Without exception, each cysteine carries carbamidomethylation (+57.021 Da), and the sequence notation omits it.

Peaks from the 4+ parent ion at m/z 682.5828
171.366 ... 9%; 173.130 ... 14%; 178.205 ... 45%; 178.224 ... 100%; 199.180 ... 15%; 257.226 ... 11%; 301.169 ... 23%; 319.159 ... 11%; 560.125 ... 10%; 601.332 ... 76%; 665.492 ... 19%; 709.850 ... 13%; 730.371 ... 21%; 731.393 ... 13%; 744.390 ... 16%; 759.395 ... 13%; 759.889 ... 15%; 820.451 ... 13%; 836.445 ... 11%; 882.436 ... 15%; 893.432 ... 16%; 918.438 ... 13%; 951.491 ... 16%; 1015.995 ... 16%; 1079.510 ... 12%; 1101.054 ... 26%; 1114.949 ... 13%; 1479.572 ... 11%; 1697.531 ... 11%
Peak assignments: {"601.332": "y(5)", "301.169": "y(5)^2", "730.371": "y(6)", "893.432": "y(7)", "1079.510": "y(9)", "709.850": "b(12)^2", "759.395": "b(13)^2", "882.436": "b(15)^2", "173.130": "a(2)"}
Likeliest peptide: SIAK[GG]FFDHSGTLVMDAYEPEISR [0.90]
Formula: C121H183N31O39S | Theoretical neutral mass: 2726.3010 Da | Bond coverage: 7 of 22 | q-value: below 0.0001 | Precursor neutral mass: 2726.302 Da | Stretches of unproven order: S1-L12, P19-R23

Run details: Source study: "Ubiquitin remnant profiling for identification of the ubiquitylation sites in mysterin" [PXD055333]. Taxon: Homo sapiens. Recorded for this sample: strain: HEK293T; material: cells; genotype: mysterin wild type overexpression; extract: K-ε-GG ubiquitin remnant peptide enrichment. The proteins had been digested by trypsin. Which instrument and fragmentation? Orbitrap Fusion Lumos and HCD.